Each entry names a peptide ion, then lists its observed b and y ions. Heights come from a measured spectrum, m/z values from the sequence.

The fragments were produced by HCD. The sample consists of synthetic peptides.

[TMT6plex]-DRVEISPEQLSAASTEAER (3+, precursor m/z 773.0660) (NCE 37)
x=1475.697 h=3 label=y14
x=1388.665 h=10 label=y13
x=1291.612 h=6 label=y12
x=1283.679 h=12 label=b9
x=1162.570 h=12 label=y11
x=1155.621 h=24 label=b8
x=1072.039 h=4 label=b18^2
x=1034.511 h=32 label=y10
x=1026.578 h=1 label=b7
x=1007.518 h=1 label=b17^2
x=987.000 h=3 label=y18^2
x=929.525 h=16 label=b6
x=921.427 h=90 label=y9
x=856.954 h=2 label=b14^2
x=842.493 h=8 label=b5
x=834.395 h=40 label=y8
x=813.438 h=6 label=b13^2
x=777.920 h=8 label=b12^2
x=763.358 h=43 label=y7
x=742.401 h=18 label=b11^2
x=729.409 h=20 label=b4
x=698.885 h=27 label=b10^2
x=694.836 h=1 label=y13^2
x=692.321 h=31 label=y6
x=642.343 h=100 label=b9^2
x=605.289 h=10 label=y5
x=600.367 h=2 label=b3
x=578.314 h=59 label=b8^2
x=513.793 h=9 label=b7^2
x=504.241 h=5 label=y4
x=501.298 h=3 label=b2
x=465.266 h=22 label=b6^2
x=421.750 h=6 label=b5^2
x=375.199 h=22 label=y3
x=365.208 h=28 label=b4^2
x=345.197 h=8 label=b1
x=304.162 h=3 label=y2
x=300.687 h=1 label=b3^2
x=251.153 h=6 label=b2^2
x=175.119 h=43 label=y1

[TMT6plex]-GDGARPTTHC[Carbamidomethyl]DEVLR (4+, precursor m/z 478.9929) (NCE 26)
x=813.886 h=5 label=y14^2
x=813.381 h=5 label=b13^2
x=791.372 h=63 label=y6
x=763.846 h=4 label=b12^2
x=631.341 h=55 label=y5
x=614.293 h=17 label=y10^2
x=580.284 h=2 label=b14^3
x=561.796 h=100 label=b9^2
x=542.927 h=9 label=y14^3
x=542.589 h=10 label=b13^3
x=530.277 h=5 label=b4
x=516.314 h=30 label=y4
x=515.243 h=3 label=y8^2
x=509.567 h=31 label=b12^3
x=504.584 h=65 label=y13^3
x=493.267 h=67 label=b8^2
x=466.552 h=54 label=b11^3
x=464.719 h=12 label=y7^2
x=459.240 h=3 label=b3
x=442.743 h=3 label=b7^2
x=428.210 h=24 label=b10^3
x=409.864 h=3 label=y10^3
x=402.219 h=40 label=b2
x=396.189 h=37 label=y6^2
x=387.271 h=16 label=y3
x=374.867 h=27 label=b9^3
x=343.693 h=14 label=b5^2
x=288.203 h=12 label=y2
x=175.119 h=18 label=y1

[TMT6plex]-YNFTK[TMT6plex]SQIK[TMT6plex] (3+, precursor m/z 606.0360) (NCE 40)
x=1440.825 h=1 label=b8
x=1327.741 h=3 label=b7
x=1309.824 h=2 label=y7
x=1199.682 h=2 label=b6
x=1162.756 h=6 label=y6
x=1112.651 h=5 label=b5
x=1061.708 h=2 label=y5
x=755.393 h=24 label=b4
x=720.916 h=12 label=b8^2
x=712.437 h=35 label=y8^2
x=704.450 h=68 label=y4
x=664.374 h=43 label=b7^2
x=655.416 h=13 label=y7^2
x=654.345 h=29 label=b3
x=617.418 h=24 label=y3
x=581.882 h=17 label=y6^2
x=556.829 h=18 label=b5^2
x=531.358 h=13 label=y5^2
x=507.276 h=53 label=b2
x=489.360 h=47 label=y2
x=393.234 h=53 label=b1
x=376.276 h=100 label=y1

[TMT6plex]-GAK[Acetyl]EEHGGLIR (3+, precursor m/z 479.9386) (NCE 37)
x=910.474 h=5 label=y8
x=786.419 h=33 label=b5
x=781.432 h=6 label=y7
x=657.377 h=42 label=b4
x=652.389 h=31 label=y6
x=576.312 h=10 label=y10^2
x=575.806 h=11 label=b9^2
x=528.334 h=27 label=b3
x=519.264 h=18 label=b8^2
x=515.330 h=100 label=y5
x=490.754 h=8 label=b7^2
x=462.243 h=16 label=b6^2
x=458.309 h=16 label=y4
x=391.219 h=7 label=y7^2
x=358.229 h=7 label=b2
x=329.192 h=5 label=b4^2
x=326.698 h=40 label=y6^2
x=264.671 h=5 label=b3^2
x=175.119 h=36 label=y1